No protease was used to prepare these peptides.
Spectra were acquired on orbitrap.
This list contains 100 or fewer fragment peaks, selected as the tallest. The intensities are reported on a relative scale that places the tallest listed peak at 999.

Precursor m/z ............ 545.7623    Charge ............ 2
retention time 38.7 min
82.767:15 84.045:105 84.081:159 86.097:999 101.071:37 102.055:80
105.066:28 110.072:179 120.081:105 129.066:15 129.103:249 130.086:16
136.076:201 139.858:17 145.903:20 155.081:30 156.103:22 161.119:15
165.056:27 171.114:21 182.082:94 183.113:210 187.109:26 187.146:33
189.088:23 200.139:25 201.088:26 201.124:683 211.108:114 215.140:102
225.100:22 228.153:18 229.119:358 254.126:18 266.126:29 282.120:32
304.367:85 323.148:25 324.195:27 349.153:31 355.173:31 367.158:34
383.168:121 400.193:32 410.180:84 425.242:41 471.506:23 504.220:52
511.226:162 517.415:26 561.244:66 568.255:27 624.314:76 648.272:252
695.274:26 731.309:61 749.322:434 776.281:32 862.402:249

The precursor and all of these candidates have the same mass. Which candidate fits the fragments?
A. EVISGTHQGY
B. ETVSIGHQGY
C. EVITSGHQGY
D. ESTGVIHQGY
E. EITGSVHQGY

C, sequence EVITSGHQGY.

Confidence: 99%
Peak identities:
84.045: imm E-H2O
86.097: imm L/I
101.071: imm Q
102.055: a1
110.072: imm H
136.076: imm Y
182.082: y1
187.146: internal IT-CO
189.088: internal TS
201.124: a2
211.108: b2-H2O
215.140: internal IT
229.119: b2
266.126: internal HQ
282.120: internal SGH
323.148: internal GHQ
324.195: b3-H2O
349.153: y3-H2O
367.158: y3
383.168: internal TSGH
410.180: internal SGHQ
425.242: b4-H2O
504.220: y4
561.244: y5
648.272: y6
731.309: y7-H2O
749.322: y7
862.402: y8